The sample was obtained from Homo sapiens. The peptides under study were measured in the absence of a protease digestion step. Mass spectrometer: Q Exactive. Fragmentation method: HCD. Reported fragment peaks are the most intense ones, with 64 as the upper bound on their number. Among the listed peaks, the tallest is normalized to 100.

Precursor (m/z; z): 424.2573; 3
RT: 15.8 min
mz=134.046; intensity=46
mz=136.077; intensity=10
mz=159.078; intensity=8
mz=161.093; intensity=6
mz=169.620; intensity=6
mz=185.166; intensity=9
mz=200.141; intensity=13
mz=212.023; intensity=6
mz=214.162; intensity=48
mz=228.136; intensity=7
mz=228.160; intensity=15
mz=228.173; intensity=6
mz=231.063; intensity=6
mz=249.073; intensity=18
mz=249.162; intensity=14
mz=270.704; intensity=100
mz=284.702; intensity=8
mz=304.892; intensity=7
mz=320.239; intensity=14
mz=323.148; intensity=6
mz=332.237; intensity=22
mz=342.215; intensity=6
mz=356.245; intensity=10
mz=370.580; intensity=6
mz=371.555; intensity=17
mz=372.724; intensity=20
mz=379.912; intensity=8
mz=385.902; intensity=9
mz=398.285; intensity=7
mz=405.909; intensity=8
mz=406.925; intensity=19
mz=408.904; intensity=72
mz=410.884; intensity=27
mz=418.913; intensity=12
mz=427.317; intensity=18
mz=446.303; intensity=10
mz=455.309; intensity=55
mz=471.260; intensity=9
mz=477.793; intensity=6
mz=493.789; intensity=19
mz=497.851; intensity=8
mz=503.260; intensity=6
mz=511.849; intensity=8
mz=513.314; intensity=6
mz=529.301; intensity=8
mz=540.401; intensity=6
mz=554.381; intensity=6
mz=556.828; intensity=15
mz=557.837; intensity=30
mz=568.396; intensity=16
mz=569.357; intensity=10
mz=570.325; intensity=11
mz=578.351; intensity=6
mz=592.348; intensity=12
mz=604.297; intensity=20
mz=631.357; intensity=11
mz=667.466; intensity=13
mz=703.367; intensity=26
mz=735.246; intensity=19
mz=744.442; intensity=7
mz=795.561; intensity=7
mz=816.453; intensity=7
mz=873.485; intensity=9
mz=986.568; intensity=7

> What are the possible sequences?
1. RKAVIVKNIDD: 0.99

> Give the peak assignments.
{"b4+": 455.309, "y1+": 134.046, "y10++": 557.837, "y6+": 703.367, "y5+": 604.297, "a4+": 427.317, "y2+": 249.073, "b5+": 568.396, "b4++": 228.160, "b6+": 667.466, "b8-H2O++": 446.303, "b3+": 356.245, "int. KNID": 471.260, "b5++": 284.702, "b9++": 511.849, "b7++": 398.285, "y7+": 816.453, "b7+": 795.561, "a5+": 540.401, "y2-H2O+": 231.063, "b3-H2O++": 169.620, "int. VKN": 342.215}

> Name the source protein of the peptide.
Large ribosomal subunit protein eL27 (RPL27, P61353), residues 21 to 31.

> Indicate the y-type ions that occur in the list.
y1, y2, y5, y6, y7 and y10.

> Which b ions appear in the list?
b3, b4, b5, b6, b7 and b9.

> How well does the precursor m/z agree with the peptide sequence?
Using the theoretical m/z of 424.2541, one obtains an error of +7.5 ppm.